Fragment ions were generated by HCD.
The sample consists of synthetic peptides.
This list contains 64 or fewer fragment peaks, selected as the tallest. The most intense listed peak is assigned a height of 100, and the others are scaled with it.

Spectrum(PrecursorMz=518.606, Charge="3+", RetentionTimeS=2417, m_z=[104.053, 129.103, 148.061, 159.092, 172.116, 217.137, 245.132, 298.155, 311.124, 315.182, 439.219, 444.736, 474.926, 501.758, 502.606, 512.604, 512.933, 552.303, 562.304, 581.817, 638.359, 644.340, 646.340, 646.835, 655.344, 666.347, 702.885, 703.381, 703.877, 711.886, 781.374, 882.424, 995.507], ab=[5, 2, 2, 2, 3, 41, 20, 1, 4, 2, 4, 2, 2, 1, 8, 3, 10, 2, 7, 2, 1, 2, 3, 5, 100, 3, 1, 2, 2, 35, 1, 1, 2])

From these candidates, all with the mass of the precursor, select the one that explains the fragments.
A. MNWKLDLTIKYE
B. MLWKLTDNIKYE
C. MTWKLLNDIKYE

MLWKLTDNIKYE, labeled B.

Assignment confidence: 99%
Ion assignments: 148.06 = y1; 311.12 = y2; 439.22 = y3; 552.30 = y4; 666.35 = y5; 781.37 = y6; 882.42 = y7; 995.51 = y8; 562.30 = y9^2+; 655.34 = y10^2+; 711.89 = y11^2+; 474.93 = y11^3+; 245.13 = b2; 444.74 = b7^2+; 501.76 = b8^2+; 703.88 = b11^2+; 646.34 = y10-H2O^2+; 646.84 = y10-NH3^2+; 702.89 = y11-H2O^2+; 217.14 = a2; 512.60 = precursor-H2O^3+; 512.93 = precursor-NH3^3+; 315.18 = internal-WK; 104.05 = imm. M; 159.09 = imm. W; 703.38 = y11-H2O^2+ isotope